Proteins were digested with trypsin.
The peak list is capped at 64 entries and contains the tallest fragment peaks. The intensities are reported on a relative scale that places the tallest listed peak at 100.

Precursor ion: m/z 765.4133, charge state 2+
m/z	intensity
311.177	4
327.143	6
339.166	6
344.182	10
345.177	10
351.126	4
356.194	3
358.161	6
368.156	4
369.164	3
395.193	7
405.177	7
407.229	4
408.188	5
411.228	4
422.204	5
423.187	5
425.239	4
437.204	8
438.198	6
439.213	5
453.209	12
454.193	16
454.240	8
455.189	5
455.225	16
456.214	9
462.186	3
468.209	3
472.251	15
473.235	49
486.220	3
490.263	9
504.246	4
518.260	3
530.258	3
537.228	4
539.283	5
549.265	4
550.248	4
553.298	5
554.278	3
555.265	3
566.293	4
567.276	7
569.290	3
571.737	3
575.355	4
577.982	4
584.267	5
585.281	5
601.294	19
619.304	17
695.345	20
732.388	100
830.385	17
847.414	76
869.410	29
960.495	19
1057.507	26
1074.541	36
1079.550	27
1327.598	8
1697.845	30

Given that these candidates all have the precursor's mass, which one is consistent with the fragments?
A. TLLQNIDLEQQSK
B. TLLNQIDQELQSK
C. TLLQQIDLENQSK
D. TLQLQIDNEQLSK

Answer: A
How many b and y ions match? 6 for A, 3 for B, 1 for C and 1 for D.

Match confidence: high, 99%
Annotation:
732.388,y6
847.414,y7
473.235,y4-NH3
1074.541,y9
1057.507,y9-NH3
960.495,y8
601.294,y5-H2O
619.304,y5
830.385,y7-NH3
472.251,y4-H2O
345.177,y3-NH3
490.263,y4
358.161,DLE internal
553.298,b5-NH3
486.220,DLEQ internal
356.194,LQN internal